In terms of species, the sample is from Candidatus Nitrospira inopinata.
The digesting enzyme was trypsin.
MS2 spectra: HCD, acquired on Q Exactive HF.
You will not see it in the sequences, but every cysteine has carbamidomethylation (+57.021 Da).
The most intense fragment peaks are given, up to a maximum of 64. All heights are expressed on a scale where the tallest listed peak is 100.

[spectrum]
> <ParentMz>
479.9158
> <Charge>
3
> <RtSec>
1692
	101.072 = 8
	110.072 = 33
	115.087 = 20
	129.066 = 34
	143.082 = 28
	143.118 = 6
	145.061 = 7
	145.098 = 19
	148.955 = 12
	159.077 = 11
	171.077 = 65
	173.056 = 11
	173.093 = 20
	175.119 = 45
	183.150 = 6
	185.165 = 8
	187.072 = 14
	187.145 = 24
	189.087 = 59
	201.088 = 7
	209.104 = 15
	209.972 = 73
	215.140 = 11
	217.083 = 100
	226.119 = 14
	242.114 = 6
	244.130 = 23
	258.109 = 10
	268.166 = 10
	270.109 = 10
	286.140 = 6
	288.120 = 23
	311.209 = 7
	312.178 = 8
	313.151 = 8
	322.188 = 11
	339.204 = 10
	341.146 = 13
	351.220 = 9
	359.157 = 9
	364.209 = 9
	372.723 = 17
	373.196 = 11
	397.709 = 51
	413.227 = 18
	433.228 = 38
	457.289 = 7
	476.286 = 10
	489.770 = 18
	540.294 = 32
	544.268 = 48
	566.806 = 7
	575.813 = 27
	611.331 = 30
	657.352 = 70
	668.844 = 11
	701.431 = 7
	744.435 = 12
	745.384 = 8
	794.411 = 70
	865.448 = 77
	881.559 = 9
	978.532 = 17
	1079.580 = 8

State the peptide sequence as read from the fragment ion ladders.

The precursor ion at m/z 479.9158 carries charge 3+, so its neutral mass is 1436.726 Da.

The y series goes from the C-terminus, and its starting value is water plus a proton (19.018):
y1 175.119: +156.101 = R
y2 312.178: +137.059 = H
y3 413.227: +101.049 = T
y4 544.268: +131.041 = M
y5 657.352: +113.084 = L/I
y6 794.411: +137.059 = H
y7 865.448: +71.037 = A
y8 978.532: +113.084 = L/I
y9 1079.580: +101.048 = T
The gap from the last y ion to the whole peptide (MH+) is 358.15, which corresponds to a gap that this step does not resolve

b fragments, read from the N-terminus, starting with one proton (1.007):
b2 217.083: +216.076 = a gap, perhaps D + T, or E + S
b3 288.120: +71.037 = A
b4 359.157: +71.037 = A

From these steps alone: <gap 216.076>AATLAHLMTHR. Leu and Ile weigh the same, so both are written L.

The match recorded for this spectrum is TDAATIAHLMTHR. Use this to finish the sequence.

- TD: calculated 216.075, observed 216.076
Its calculated mass is 1436.719 Da, and the precursor gives 1436.726.

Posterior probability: 99%
Peaks accounted for: 110.072 = imm. H, 115.087 = int(AA-CO), 143.082 = int(AA), 145.098 = int(AT-CO), 159.077 = int(DA-CO), 173.093 = int(AT), 175.119 = y1, 187.072 = int(DA), 187.145 = int(TI-CO), 189.087 = a2, 209.104 = int(AH), 215.140 = int(TI), 217.083 = b2, 226.119 = int(AAT-H2O), 244.130 = int(AAT), 258.109 = int(DAA), 270.109 = b3-H2O, 288.120 = b3, 312.178 = y2, 322.188 = int(IAH), 341.146 = b4-H2O, 359.157 = b4, 397.709 = y6++, 413.227 = y3, 433.228 = y7++, 489.770 = y8++, 540.294 = y9++, 544.268 = y4, 566.806 = y10-H2O++, 575.813 = y10++, 611.331 = y11++, 657.352 = y5, 668.844 = y12++, 794.411 = y6, 865.448 = y7, 978.532 = y8, 1079.580 = y9